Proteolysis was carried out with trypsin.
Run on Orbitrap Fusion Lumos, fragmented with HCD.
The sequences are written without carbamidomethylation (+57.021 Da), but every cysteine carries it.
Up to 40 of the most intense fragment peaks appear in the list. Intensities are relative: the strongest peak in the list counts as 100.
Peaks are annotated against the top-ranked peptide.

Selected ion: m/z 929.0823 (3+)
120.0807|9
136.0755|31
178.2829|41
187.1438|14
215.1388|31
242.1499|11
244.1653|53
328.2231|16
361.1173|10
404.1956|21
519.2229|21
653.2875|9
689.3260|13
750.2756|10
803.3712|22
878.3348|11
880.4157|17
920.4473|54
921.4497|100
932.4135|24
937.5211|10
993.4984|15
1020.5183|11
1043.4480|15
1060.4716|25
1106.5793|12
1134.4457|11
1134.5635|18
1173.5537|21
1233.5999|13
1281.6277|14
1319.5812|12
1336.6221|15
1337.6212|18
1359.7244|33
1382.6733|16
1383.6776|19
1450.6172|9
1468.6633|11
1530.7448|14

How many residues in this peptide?
A total of 24 residues.

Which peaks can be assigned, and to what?
y2 = 244.1653, y3 = 404.1956, y4 = 519.2229, y6 = 689.3260, y7 = 803.3712, y8 = 932.4135, y9 = 1060.4716, y10 = 1173.5537, y11 = 1336.6221, b3 = 361.1173, b6 = 750.2756, b7 = 878.3348, b10 = 1134.4457, y9-NH3 = 1043.4480, y11-NH3 = 1319.5812, internal GLA = 242.1499, immonium Y = 136.0755, y11 13C = 1337.6212

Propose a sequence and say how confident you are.
MNDPEYQAQGLAMYLQENGIDCPK [near certain]

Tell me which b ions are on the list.
b3, b6, b7 and b10.

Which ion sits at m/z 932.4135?
It is y8 at m/z 932.4135: the last 8 residues (ENGIDCPK), charge 1+.

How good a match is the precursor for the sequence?
The error is +2.1 ppm relative to the theoretical m/z of 929.0804.